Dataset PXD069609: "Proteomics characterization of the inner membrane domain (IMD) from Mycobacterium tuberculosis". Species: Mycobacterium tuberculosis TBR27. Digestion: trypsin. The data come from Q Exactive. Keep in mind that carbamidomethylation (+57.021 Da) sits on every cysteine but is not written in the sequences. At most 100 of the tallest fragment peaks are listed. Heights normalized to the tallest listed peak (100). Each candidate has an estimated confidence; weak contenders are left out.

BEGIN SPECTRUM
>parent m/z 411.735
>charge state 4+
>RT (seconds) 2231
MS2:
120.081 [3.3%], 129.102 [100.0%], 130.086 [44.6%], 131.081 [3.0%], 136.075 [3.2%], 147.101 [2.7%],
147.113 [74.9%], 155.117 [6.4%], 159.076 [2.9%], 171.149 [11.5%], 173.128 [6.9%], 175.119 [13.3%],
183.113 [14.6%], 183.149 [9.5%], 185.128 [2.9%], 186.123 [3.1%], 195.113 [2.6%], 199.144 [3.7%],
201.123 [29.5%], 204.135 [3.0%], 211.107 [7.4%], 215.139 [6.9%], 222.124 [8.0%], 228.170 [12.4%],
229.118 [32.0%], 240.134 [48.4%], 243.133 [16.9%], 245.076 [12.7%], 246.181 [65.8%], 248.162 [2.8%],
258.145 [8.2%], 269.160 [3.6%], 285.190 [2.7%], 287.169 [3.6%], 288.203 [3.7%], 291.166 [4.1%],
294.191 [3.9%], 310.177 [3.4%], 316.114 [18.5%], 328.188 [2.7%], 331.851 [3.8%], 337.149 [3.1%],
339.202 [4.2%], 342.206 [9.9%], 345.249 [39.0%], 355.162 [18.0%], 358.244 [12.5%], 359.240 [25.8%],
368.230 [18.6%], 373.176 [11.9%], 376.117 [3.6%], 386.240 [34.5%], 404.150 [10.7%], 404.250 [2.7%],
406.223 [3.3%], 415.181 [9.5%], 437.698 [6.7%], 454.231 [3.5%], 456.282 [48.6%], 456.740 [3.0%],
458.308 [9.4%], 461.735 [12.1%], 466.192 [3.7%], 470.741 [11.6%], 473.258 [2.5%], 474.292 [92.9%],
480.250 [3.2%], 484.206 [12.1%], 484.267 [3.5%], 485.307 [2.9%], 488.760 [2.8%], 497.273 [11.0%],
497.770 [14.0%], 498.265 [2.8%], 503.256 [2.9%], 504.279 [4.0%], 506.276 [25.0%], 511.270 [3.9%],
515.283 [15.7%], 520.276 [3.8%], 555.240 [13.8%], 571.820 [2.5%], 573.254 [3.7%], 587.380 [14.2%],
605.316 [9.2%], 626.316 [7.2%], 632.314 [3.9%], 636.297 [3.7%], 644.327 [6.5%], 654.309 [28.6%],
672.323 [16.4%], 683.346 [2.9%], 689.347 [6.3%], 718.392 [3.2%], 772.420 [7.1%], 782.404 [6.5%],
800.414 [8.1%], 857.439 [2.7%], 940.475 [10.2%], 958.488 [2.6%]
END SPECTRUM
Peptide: EKDEAVKGTVIEVVK [0.99]
Modified residues: none; Elemental formula: C72H126N18O25; Matched intensity: 75%; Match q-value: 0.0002; Protein's organism: Mycobacterium tuberculosis; Precursor neutral mass: 1642.911 Da
Peak identities:
y1-18: 129.102
y1-17: 130.086
GT-28 internal: 131.081
y1: 147.113
GT internal: 159.076
VV-28 internal: 171.149
y3^2+: 173.128
TV-18 internal: 183.113
KG internal: 186.123
VV internal: 199.144
TV internal: 201.123
EV-18 internal: 211.107
IE-28 internal: 215.139
y2-18: 228.170
EV internal: 229.118
b2-18: 240.134
IE internal: 243.133
DE internal: 245.076
y2: 246.181
b2: 258.145
KGT-18 internal: 269.160
y5-18^2+: 285.190
KGT internal: 287.169
y5^2+: 294.191
EVV-18 internal: 310.177
DEA internal: 316.114
EVV internal: 328.188
VIE internal: 342.206
y3: 345.249
b3-18: 355.162
b3: 373.176
VKGT internal: 386.240
DEAV internal: 415.181
y4-18: 456.282
b9-18^2+: 470.741
y4: 474.292
b4-18: 484.206
b10-18^2+: 520.276
b5-18: 555.240
b5: 573.254
y5: 587.380
a6: 644.327
b6-18: 654.309
b6: 672.323
a7: 772.420
b7-18: 782.404
b7: 800.414
b8: 857.439
b9-18: 940.475
b9: 958.488